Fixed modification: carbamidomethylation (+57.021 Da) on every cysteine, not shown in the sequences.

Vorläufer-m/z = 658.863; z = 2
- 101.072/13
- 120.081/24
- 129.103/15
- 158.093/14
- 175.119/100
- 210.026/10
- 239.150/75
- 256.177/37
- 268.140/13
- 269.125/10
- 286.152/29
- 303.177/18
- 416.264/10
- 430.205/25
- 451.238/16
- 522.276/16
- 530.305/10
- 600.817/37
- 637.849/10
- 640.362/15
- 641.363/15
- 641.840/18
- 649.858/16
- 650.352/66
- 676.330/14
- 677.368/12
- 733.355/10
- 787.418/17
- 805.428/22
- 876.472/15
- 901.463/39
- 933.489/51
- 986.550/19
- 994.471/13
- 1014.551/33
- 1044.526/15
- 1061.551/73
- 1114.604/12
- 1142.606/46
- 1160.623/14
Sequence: VRQGAQFNIQR, secure, 99%
Neutral mass: 1315.711 Da
Peak annotations: 101.072 [Q immonium]; 120.081 [F immonium]; 158.093 [y1-NH3]; 175.119 [y1]; 239.150 [b2-NH3]; 256.177 [b2]; 286.152 [y2-NH3]; 303.177 [y2]; 416.264 [y3]; 451.238 [b8++]; 530.305 [y4]; 600.817 [y10-NH3++]; 649.858 [precursor-H2O++]; 650.352 [precursor-NH3++]; 677.368 [y5]; 787.418 [b7]; 805.428 [y6]; 876.472 [y7]; 901.463 [b8]; 933.489 [y8]; 986.550 [a9]; 1014.551 [b9]; 1044.526 [y9-NH3]; 1061.551 [y9]; 1142.606 [b10]

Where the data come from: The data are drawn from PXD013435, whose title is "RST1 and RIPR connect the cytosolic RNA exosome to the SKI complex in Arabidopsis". Species: Arabidopsis thaliana. Co-immunoprecipitation proteomics in Arabidopsis flower buds to identify partners of the cytosolic RNA exosome. GFP-tagged RST1, RIPR, RRP41, RRP45B/CER7 and RRP45A were used as baits, compared with control IPs (wild type or free GFP with anti-GFP antibodies, and anti-HA IPs). Sample details: strain: Col-0; material: flower buds. Proteolysis was carried out with trypsin. Mass spectrometer: Q Exactive.